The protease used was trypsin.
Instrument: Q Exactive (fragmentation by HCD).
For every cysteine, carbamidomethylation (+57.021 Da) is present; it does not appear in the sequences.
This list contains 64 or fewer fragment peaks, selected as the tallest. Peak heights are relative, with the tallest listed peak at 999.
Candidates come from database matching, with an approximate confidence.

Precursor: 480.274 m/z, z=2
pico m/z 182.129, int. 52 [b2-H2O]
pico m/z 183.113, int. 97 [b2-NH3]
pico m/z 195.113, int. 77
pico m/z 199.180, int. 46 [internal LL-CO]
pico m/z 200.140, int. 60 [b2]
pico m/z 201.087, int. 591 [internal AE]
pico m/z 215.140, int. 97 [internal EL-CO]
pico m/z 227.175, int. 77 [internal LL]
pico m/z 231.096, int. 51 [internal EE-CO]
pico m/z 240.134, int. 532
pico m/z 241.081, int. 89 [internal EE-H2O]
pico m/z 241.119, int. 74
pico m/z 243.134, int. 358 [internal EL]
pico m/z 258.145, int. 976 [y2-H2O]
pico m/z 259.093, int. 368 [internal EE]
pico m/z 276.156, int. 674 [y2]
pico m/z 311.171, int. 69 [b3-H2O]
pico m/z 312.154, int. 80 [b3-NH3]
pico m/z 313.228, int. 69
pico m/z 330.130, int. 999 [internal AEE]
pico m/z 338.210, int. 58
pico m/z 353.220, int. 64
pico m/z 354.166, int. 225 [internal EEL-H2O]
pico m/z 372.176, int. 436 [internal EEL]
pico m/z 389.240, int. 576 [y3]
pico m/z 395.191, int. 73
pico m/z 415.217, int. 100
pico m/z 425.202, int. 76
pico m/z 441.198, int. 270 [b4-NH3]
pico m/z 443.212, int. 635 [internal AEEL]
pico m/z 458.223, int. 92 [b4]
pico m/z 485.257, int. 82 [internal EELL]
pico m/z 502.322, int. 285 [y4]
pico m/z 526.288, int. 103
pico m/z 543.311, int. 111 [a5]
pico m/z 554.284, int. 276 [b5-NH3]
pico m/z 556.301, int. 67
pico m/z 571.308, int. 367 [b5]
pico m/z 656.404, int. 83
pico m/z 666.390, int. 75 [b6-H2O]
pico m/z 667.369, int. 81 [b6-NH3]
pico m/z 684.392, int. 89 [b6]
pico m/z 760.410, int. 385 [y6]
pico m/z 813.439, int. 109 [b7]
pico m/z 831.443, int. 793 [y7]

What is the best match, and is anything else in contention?
  KAEELLEK: 0.99

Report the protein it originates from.
Large ribosomal subunit protein uL5 (LMXM_04_0470, E9AK29), residues 77 to 84.

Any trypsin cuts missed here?
Yes: after K1 (1 in all).

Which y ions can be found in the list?
y2, y3, y4, y6 and y7.